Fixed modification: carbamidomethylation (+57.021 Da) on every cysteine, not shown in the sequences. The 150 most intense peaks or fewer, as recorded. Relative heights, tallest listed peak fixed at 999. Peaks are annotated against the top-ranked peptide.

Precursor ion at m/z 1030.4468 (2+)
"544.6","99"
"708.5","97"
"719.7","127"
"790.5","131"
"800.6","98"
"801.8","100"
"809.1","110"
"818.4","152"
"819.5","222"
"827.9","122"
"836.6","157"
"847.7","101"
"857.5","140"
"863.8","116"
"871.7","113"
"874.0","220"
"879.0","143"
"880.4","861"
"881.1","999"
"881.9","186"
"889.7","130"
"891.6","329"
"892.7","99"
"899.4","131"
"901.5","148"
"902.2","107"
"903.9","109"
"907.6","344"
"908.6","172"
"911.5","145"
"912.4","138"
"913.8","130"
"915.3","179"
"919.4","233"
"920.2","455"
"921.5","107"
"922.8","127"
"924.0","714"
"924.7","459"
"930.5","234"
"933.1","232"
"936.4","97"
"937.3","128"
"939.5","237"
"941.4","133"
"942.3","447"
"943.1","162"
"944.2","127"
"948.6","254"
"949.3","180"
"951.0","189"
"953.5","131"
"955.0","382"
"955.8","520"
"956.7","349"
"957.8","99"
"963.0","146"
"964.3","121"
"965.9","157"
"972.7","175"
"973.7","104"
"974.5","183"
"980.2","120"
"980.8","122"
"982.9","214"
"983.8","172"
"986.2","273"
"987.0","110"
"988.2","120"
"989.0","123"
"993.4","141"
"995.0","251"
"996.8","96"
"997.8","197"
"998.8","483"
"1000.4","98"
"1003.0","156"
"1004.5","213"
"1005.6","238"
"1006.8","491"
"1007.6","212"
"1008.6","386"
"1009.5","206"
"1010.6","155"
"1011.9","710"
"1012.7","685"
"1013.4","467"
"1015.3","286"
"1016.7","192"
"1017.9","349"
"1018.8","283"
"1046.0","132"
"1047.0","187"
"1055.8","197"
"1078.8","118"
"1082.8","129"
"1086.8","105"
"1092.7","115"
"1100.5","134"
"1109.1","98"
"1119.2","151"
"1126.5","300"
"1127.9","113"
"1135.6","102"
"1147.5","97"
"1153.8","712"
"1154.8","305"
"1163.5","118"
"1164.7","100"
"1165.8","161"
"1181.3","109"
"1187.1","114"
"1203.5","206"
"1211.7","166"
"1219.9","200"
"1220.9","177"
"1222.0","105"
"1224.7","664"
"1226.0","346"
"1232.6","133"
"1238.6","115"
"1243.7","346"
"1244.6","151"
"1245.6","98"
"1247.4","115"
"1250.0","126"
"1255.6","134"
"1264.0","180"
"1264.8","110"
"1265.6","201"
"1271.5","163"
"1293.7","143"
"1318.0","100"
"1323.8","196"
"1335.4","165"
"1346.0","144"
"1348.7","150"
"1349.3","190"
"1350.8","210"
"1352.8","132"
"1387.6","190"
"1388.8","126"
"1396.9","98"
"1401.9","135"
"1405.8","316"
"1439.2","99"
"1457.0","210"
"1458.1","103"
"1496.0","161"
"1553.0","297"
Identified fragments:
mz,ion
790.5,y6
891.6,y7 +T
1006.8,y8 +D
1153.8,y9 +F
1224.7,y10 +A
1323.8,y11 +V
1553.0,y14 +GGD
836.6,b8
907.6,b9 +A
892.7,y7 iso1
908.6,b9 iso1
1007.6,y8 iso1
1154.8,y9 iso1
Peptide call: YGWTGGDVAFDTYFSM[Oxidation]AR
Estimated probability: 90%
Runners-up: -
Molecular formula: C94H126N22O29S | Precursor mass error: +0.4 ppm | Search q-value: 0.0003

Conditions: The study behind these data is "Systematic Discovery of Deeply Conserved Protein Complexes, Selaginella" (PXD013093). Origin (species): Selaginella moellendorffii. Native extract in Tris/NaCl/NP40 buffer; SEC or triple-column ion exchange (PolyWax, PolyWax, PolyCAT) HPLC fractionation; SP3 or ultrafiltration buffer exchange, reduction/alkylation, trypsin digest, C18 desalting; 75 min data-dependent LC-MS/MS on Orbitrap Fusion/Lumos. The sample: run type: fraction series; material: green tissue; extract: native protein extract, size exclusion chromatography; fraction: SEC fraction 30. The proteins were cleaved with trypsin. Spectra were acquired on Orbitrap Fusion Lumos. MS2 resolution: low (0.5 m/z tolerance).